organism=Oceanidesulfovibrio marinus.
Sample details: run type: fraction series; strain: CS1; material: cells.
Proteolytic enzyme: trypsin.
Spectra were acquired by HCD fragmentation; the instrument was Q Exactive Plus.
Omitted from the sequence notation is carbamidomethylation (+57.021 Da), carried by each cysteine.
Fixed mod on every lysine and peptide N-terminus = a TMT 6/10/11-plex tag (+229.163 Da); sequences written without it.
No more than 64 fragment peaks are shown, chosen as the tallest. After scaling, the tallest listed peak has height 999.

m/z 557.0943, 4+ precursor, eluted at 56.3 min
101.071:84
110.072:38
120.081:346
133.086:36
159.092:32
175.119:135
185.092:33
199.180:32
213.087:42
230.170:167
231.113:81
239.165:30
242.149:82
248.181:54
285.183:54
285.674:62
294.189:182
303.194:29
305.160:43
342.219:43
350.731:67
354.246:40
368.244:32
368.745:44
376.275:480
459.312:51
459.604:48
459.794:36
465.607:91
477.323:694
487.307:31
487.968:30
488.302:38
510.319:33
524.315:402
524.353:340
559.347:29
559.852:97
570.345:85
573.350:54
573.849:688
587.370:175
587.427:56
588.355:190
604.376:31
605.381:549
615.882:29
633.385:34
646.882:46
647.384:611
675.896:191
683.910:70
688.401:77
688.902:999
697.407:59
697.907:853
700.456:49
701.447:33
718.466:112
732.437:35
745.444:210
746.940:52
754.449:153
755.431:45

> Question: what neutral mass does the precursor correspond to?
The calculation (m/z − 1.00728) × 4 returns 2224.348 Da.

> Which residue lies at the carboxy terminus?
Residue: lysine (K).

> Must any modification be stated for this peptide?
The answer is no.

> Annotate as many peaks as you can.
mz,ion
376.275,y1 +K
477.323,y2 +T
239.165,y2++
605.381,y3 +Q
303.194,y3++
718.466,y4 +L
587.427,b1 +K
459.794,b4++ +PFS
524.315,b5++ +E
573.849,b6++ +V
647.384,b7++ +F
697.907,b8++ +T
754.449,b9++ +L
459.312,y2-H2O
587.370,y3-H2O
588.355,y3-NH3
294.189,y3-H2O++
700.456,y4-H2O
350.731,y4-H2O++
688.902,b8-H2O++
745.444,b9-H2O++
242.149,LQ internal
101.071,imm Q
120.081,imm F
230.170,cleaved tag

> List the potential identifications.
KPFSEVFTLLQTK
Probability: 0.99